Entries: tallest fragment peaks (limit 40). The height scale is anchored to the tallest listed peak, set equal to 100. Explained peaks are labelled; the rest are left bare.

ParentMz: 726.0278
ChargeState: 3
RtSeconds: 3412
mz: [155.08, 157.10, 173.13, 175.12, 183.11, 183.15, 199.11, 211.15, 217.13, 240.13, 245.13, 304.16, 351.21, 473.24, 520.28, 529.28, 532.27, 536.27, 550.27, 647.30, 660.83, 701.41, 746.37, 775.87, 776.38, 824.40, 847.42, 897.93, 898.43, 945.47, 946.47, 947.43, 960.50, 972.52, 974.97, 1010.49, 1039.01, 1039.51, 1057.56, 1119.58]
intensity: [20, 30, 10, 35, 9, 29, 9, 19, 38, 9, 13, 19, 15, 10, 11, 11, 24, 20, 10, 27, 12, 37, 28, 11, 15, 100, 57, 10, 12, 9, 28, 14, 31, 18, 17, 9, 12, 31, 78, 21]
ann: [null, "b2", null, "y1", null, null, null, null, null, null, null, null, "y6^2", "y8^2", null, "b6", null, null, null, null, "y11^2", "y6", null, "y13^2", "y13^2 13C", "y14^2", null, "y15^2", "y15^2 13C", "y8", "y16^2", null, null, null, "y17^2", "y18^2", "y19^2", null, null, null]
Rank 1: VGAGPFPTELFDEDGEALRR - confident
Theoretical neutral mass: 2175.0596 Da
Error: +0.9 ppm
Intensity explained: 41%
Bond coverage: 11 of 19
Species: Streptomyces peucetius

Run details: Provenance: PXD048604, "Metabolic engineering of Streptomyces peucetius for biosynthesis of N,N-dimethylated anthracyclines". Material from Streptomyces peucetius subsp. caesius was analysed. The digestion used trypsin. Spectra were recorded on Q Exactive HF using HCD fragmentation.